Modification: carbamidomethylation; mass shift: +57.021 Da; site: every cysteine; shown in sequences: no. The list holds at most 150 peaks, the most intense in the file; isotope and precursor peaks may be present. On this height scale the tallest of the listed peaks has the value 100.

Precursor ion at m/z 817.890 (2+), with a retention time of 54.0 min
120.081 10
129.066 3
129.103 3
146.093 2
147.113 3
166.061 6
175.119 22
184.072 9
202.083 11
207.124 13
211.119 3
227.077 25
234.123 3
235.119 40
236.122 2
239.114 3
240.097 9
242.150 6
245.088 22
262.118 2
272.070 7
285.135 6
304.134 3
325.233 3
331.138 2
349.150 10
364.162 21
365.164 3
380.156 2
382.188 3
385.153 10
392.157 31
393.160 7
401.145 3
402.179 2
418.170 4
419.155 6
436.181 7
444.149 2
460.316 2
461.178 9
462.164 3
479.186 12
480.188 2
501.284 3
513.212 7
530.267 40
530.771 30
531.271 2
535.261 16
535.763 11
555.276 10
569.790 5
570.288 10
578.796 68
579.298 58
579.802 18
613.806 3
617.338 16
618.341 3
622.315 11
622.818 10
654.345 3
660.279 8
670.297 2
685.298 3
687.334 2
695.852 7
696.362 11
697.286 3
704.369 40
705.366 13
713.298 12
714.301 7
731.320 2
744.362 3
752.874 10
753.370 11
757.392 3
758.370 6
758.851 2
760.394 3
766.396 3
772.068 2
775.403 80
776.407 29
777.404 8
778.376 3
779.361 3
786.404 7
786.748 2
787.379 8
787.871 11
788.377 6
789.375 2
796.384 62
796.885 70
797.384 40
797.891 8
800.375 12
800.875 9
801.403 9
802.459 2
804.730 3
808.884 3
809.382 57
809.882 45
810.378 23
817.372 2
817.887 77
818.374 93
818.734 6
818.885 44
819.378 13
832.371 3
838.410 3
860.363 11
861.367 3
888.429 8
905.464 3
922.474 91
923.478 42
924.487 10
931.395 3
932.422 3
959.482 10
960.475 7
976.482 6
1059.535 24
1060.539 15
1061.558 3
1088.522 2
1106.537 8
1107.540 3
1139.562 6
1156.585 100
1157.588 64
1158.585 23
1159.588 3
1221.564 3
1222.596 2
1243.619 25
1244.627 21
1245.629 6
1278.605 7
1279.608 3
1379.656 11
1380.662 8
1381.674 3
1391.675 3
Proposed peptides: {"(carb)-SNFSPHFASSNQLR": "very strong"}
Modifications: carbamylation on the N-terminus
Explained intensity: 68%
Bonds covered: 10 of 13
Protein match: Highly divergent homeobox (HDX, Q7Z353)
Protein's organism: Homo sapiens
Order not shown by the fragments: S10-L13
Annotation: immonium F 120.08 | y1+ 175.12 | int(SN-H2O) 184.07 | int(SN) 202.08 | int(PH-CO) 207.12 | b2-H2O+ 227.08 | int(NF-CO) 234.12 | int(PH) 235.12 | int(PH) 13C 236.12 | int(QL) 242.15 | b2+ 245.09 | int(NF) 262.12 | int(HF) 285.14 | int(NFS-H2O) 331.14 | int(NFS) 349.15 | a3+ 364.16 | a3+ 13C 365.16 | int(PHF) 382.19 | b3+ 392.16 | b3+ 13C 393.16 | b4-H2O+ 461.18 | b4-NH3+ 462.16 | b4+ 479.19 | b4+ 13C 480.19 | y9++ 530.27 | y9++ 13C 530.77 | y9++ 13C2 531.27 | y10-H2O++ 569.79 | y10-NH3++ 570.29 | y10++ 578.80 | y10++ 13C 579.30 | y10++ 13C2 579.80 | y11-NH3++ 613.81 | y5+ 617.34 | y5+ 13C 618.34 | y11++ 622.32 | y11++ 13C 622.82 | y6-NH3+ 687.33 | y12++ 695.85 | y6+ 704.37 | y6+ 13C 705.37 | b6+ 713.30 | b6+ 13C 714.30 | y13-NH3++ 744.36 | y13++ 752.87 | y13++ 13C 753.37 | y7-H2O+ 757.39 | y7-NH3+ 758.37 | y7+ 775.40 | y7+ 13C 776.41 | y7+ 13C2 777.40 | p-H2O++ 808.88 | p-NH3++ 809.38 | p-NH3++ 13C 809.88 | p-NH3++ 13C2 810.38 | p++ 817.89 | a7+ 832.37 | b7+ 860.36 | b7+ 13C 861.37 | y8+ 922.47 | y8+ 13C 923.48 | y8+ 13C2 924.49 | b8+ 931.40 | y9+ 1059.54 | y9+ 13C 1060.54 | y10-NH3+ 1139.56 | y10+ 1156.59 | y10+ 13C 1157.59 | y10+ 13C2 1158.59 | y10+ 13C3 1159.59 | y11+ 1243.62 | y11+ 13C 1244.63 | y11+ 13C2 1245.63

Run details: The biological material was derived from Homo sapiens. Digestion of the proteins employed trypsin. Fragmentation by HCD.